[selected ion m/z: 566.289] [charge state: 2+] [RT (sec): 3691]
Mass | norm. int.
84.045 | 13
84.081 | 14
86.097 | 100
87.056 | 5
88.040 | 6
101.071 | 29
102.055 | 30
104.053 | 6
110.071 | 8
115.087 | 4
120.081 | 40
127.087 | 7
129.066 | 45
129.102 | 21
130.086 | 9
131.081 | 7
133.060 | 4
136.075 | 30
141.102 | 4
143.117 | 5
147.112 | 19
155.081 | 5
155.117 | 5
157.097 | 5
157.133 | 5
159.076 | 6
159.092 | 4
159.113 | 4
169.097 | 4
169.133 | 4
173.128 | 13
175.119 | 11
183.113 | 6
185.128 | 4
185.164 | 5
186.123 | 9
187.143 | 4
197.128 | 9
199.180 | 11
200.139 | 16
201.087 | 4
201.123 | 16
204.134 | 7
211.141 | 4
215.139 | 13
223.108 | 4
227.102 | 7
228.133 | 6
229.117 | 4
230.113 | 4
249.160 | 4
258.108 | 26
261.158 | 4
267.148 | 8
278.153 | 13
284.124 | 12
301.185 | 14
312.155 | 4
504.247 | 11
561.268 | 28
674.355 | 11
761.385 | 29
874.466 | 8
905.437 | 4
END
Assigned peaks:
147.112 → y1 +K
278.153 → y2 +M
504.247 → y4 +PE
561.268 → y5 +G
674.355 → y6 +L
761.385 → y7 +S
874.466 → y8 +I
129.066 → b2 +GA
258.108 → b3 +E
129.102 → y1-H2O
130.086 → y1-NH3
101.071 → a2
230.113 → a3
127.087 → internal GP-CO
155.081 → internal GP
173.128 → internal IS-CO
183.113 → internal IS-H2O
201.087 → internal AE
201.123 → internal IS
227.102 → internal PE
284.124 → internal GPE
84.045 → imm. E-H2O
84.081 → imm. K-NH3
86.097 → imm. L/I
102.055 → imm. E
104.053 → imm. M
Leading candidate: GAEISLGPEMK
Certainty: very strong, 99%
Alternatives: -
Formula: C48H82N12O17S
Monoisotopic mass: 1130.5642 Da
Share of listed intensity explained: 62%
Measured neutral mass: 1130.563 Da
Order taken from the database: G1-A2, P8-E9

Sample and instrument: Conditions of this sample: organism: human gut metagenome; material: feces. Proteolysis was carried out with trypsin. Instrument used: Q Exactive HF.